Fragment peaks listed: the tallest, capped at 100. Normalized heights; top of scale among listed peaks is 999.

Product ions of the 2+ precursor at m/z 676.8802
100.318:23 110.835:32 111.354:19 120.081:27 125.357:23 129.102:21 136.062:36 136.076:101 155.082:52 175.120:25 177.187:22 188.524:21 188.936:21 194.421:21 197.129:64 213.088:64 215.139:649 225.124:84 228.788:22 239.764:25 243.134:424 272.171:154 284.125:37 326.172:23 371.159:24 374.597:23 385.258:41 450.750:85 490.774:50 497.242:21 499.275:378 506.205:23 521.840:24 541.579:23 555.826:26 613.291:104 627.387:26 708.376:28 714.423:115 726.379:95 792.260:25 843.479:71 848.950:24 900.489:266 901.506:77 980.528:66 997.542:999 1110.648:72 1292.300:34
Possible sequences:
1. ELLPGESNKIPR (prob. 99%)
Mods: none | Chemical formula: C59H101N17O19 | Theoretical neutral mass: 1351.7460 Da | Precursor error: -0.1 ppm | Matched intensity: 81% | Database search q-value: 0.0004 | Precursor neutral mass: 1351.746 Da | Order not fixed by the main ion series: E1-L2, N8-K9
Identified fragments:
997.542 y9
215.139 a2
243.134 b2
499.275 y9(2+)
900.489 y8
272.171 y2
714.423 y6
613.291 internal PGESNK
726.379 b7
450.750 y8(2+)
225.124 b2-18
1110.648 y10
843.479 y7
980.528 y9-17
155.082 internal PG
385.258 y3
284.125 internal PGE
627.387 y5
555.826 y10(2+)
175.120 y1
371.159 internal PGES

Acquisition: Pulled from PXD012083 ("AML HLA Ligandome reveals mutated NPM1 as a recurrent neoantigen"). Sample origin: Homo sapiens. The study profiles HLA class I and class II (HLA-DR) ligandomes of primary acute myeloid leukemia tumor samples and two AML cell lines to look for endogenous neoantigens from recurrent shared mutations such as NPM1. Thirteen patient PBMC samples were each measured three times with complementary acquisition methods on an Orbitrap Elite, and the cell lines were measured on a Fusion Lumos. These are peptides measured without any protease digest. MS/MS fragmentation: HCD.